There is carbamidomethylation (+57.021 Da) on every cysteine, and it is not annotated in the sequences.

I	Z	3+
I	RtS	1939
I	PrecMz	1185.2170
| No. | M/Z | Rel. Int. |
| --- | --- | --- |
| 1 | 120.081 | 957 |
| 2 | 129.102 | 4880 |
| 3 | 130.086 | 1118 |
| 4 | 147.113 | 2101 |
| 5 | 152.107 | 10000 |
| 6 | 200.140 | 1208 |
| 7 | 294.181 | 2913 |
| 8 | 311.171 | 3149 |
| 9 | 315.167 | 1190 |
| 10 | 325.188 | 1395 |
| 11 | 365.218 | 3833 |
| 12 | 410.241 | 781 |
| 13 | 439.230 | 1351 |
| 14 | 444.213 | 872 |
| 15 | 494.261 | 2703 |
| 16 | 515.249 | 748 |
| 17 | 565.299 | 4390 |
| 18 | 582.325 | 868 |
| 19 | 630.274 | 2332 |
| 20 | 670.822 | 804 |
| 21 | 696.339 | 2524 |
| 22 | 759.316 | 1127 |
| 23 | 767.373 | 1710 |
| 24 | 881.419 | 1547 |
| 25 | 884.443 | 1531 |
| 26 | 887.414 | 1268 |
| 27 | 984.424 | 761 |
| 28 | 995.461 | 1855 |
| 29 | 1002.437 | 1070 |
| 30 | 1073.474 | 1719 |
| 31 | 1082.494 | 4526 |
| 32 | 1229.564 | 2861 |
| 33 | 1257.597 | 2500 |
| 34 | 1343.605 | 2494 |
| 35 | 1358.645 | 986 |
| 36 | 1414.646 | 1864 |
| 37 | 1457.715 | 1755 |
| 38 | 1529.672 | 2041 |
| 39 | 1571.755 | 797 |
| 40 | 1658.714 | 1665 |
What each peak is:
147.113	y1+
294.181	y2+
365.218	y3+
494.261	y4+
565.299	y5+
696.339	y6+
767.373	y7+
881.419	y8+
995.461	y9+
1082.494	y10+
1229.564	y11+
1343.605	y12+
1414.646	y13+
1529.672	y14+
1658.714	y15+
200.140	b2+
315.167	b3+
444.213	b4+
515.249	b5+
630.274	b6+
759.316	b7+
887.414	b8+
1002.437	b9+
1073.474	b10+
1257.597	b12+
1358.645	b13+
1457.715	b14+
1571.755	b15+
884.443	b16++
129.102	y1-H2O+
130.086	y1-NH3+
984.424	b9-H2O+
670.822	b13-H2O++
311.171	int(NK[+68.0262])
325.188	int(K[+68.0262]Q)
410.241	int(VNK[+68.0262])
439.230	int(NK[+68.0262]Q)
120.081	imm. F
Candidate: AKDEADEKDAIATVNK[+68.0262]QEDANFSNNAMAEAFK
Match confidence: very strong
Theoretical neutral mass: 3552.6315 Da; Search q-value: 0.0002; Taxon: Escherichia coli; Precursor neutral mass: 3552.629 Da; Order not shown by the fragments: A1-K2, I11-A12

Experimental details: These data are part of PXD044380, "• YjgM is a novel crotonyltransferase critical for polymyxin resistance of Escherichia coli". Source organism: Escherichia coli. Proteins were proteolysed with trypsin. Spectra were recorded on Q Exactive using HCD fragmentation.